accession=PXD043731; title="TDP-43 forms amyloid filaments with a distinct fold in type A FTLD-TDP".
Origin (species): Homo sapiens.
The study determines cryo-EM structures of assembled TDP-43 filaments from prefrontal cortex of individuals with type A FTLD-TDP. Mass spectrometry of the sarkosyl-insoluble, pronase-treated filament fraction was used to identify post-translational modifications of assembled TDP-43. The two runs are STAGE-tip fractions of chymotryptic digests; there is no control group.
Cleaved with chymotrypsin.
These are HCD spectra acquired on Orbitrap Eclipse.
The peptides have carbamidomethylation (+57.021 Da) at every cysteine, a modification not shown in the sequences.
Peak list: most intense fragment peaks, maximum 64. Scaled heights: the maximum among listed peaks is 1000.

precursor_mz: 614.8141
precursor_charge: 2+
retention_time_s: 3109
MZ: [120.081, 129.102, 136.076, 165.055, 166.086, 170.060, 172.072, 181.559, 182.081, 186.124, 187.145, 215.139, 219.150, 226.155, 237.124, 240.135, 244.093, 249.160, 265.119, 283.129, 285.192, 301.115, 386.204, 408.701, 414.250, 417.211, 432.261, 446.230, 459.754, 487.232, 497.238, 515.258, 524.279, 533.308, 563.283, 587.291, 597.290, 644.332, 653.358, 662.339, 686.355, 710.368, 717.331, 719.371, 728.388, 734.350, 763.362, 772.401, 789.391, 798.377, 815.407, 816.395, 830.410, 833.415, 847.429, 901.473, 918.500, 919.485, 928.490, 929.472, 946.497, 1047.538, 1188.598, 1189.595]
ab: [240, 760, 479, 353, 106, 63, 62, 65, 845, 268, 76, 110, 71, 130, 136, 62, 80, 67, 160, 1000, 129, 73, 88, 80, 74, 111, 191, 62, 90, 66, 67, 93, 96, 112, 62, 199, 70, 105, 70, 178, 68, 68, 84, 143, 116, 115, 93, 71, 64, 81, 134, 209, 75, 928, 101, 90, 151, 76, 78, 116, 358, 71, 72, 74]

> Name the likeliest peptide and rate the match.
{"VGKFTEGNITY": "99%"}

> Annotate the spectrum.
ion	m/z
immonium F	120.081
a2	129.102
immonium Y	136.076
int GN	172.072
y1	182.081
int GK	186.124
int IT-CO	187.145
int IT	215.139
y2-H2O	265.119
y2	283.129
b3	285.192
int EGN	301.115
int GNIT	386.204
b8-NH3^2+	408.701
b4-H2O	414.250
b8^2+	417.211
b4	432.261
b10^2+	524.279
b5	533.308
b7	719.371
b8-H2O	815.407
b8-NH3	816.395
b8	833.415
a9	918.500
b9-H2O	928.490
b9-NH3	929.472
b9	946.497
b10	1047.538

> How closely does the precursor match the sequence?
Theoretical m/z = 614.8141, thus error = +0.1 ppm.

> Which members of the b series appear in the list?
b3, b4, b5, b7, b8, b9 and b10.